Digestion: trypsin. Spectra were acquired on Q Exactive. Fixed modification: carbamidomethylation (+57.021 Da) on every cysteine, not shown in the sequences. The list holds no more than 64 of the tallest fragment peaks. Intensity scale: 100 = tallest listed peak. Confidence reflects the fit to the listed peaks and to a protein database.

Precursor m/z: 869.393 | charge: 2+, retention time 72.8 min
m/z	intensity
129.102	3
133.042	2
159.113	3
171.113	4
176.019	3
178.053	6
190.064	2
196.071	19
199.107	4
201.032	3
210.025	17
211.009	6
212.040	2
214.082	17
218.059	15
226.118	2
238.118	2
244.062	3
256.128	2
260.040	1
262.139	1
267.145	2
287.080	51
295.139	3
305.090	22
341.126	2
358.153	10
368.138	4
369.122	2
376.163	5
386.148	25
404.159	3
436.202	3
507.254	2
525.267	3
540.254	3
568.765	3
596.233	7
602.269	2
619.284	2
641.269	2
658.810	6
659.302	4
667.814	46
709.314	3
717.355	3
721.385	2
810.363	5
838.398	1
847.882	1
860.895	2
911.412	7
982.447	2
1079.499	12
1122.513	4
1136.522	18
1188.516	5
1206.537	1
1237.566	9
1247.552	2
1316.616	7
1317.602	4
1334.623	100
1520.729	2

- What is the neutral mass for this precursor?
  1736.771 Da, the result of (m/z minus 1.00728) times 2.

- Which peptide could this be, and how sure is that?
  GCSVPTGPATTICSSDK
Estimated probability: 0.99

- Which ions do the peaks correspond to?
  129.102 y1-H2O
133.042 immonium C(cam)
171.113 internal-PT-CO
190.064 a2
199.107 internal-PT
218.059 b2
226.118 internal-GPA
238.118 internal-PTG-H2O
256.128 internal-PTG
262.139 y2
287.080 b3-H2O
305.090 b3
376.163 a4
386.148 b4-H2O
404.159 b4
436.202 y4
525.267 internal-PTGPAT
540.254 y10²⁺
568.765 y11²⁺
596.233 y5
619.284 y12²⁺
641.269 b7-H2O
658.810 y13-H2O²⁺
659.302 y13-NH3²⁺
667.814 y13²⁺
709.314 y6
717.355 y14²⁺
810.363 y7
911.412 y8
982.447 y9
1079.499 y10
1136.522 y11
1237.566 y12
1316.616 y13-H2O
1317.602 y13-NH3
1334.623 y13
1520.729 y15

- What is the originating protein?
  Keratin-associated protein 3-3 (KRTAP3-3, Q9BYR6, Homo sapiens), residues 8 to 24.

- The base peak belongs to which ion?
  The ion y13 gives the peak at m/z 1334.623; it corresponds to the last 13 residues (PTGPATTICSSDK), charge 1+.